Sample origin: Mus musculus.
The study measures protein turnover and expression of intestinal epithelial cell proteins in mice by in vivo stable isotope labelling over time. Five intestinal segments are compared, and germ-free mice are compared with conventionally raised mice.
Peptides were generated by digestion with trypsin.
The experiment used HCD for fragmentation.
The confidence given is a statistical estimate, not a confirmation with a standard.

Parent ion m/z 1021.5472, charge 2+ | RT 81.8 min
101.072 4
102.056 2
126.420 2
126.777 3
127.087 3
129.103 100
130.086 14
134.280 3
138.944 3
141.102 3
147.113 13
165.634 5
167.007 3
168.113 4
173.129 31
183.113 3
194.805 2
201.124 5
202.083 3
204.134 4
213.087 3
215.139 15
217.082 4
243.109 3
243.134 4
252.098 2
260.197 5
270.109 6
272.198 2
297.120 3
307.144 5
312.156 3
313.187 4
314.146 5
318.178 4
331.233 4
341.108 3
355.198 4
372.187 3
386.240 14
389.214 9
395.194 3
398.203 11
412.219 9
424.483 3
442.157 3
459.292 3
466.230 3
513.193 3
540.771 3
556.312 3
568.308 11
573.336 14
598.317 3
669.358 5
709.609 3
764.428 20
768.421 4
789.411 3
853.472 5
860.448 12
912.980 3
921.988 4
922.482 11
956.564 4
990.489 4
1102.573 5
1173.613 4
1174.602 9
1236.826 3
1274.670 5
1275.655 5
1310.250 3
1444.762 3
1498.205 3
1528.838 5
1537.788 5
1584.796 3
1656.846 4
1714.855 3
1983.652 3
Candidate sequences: {"TVKGPDGLTALEATDNQAIK": "very strong"}
Precursor mass error: +5.2 ppm
Bonds covered: 13 of 19
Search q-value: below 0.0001
Organism: Mus musculus
Precursor neutral mass: 2041.080 Da
Assignments: 101.072 -> imm. Q; 102.056 -> imm. E; 129.103 -> y1-H2O; 130.086 -> y1-NH3; 147.113 -> y1; 173.129 -> a2; 183.113 -> b2-H2O; 201.124 -> b2; 260.197 -> y2; 270.109 -> int(GPD); 313.187 -> int(QAI); 314.146 -> int(NQA); 331.233 -> y3; 386.240 -> b4; 398.203 -> int(KGPD); 459.292 -> y4; 556.312 -> y5-NH3; 573.336 -> y5; 598.317 -> b6; 669.358 -> b14-NH3(2+); 768.421 -> b8; 789.411 -> y7; 860.448 -> y8; 1102.573 -> y10; 1173.613 -> y11; 1274.670 -> y12; 1444.762 -> y14; 1656.846 -> y16